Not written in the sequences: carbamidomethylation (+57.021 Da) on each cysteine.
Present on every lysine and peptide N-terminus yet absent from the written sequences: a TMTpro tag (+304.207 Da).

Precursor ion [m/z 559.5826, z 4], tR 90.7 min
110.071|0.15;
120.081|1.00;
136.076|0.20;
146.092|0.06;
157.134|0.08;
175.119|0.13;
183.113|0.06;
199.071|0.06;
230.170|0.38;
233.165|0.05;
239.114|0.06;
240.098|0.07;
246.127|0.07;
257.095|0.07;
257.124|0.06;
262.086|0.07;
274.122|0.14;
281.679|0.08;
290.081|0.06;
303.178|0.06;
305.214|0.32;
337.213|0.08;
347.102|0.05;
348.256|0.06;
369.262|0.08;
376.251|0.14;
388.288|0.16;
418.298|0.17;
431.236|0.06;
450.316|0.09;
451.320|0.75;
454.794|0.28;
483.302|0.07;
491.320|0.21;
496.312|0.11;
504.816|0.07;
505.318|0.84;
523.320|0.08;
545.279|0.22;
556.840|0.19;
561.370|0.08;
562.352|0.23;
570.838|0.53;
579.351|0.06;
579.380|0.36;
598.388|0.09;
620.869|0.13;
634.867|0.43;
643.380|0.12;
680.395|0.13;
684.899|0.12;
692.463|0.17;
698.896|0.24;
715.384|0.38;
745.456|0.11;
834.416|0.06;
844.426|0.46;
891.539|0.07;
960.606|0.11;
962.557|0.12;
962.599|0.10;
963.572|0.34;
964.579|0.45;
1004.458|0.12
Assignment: KGNTMQQFLQK
Confidence: 99%
Molecular formula: C81[13C]21H170N20[15N]6O26S | Monoisotopic mass: 2234.3027 Da | Cleavages seen: 9 of 10 | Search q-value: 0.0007 | Taxon: Homo sapiens
Identified fragments: 120.08 = immonium F | 257.12 = internal-QQ | 281.68 = y2-NH3++ | 305.21 = intact tag | 369.26 = b1++ | 451.32 = y1+ | 454.79 = b3++ | 496.31 = b4-H2O++ | 505.32 = b4++ | 561.37 = y2-H2O+ | 562.35 = y2-NH3+ | 570.84 = b5++ | 579.38 = y2+ | 634.87 = b6++ | 692.46 = y3+ | 698.90 = b7++

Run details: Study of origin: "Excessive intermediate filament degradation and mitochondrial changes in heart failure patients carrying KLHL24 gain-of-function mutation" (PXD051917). Biological source: Homo sapiens. Proteolysis: trypsin. Peptides were fragmented with HCD and the spectra were recorded on Orbitrap Exploris 480.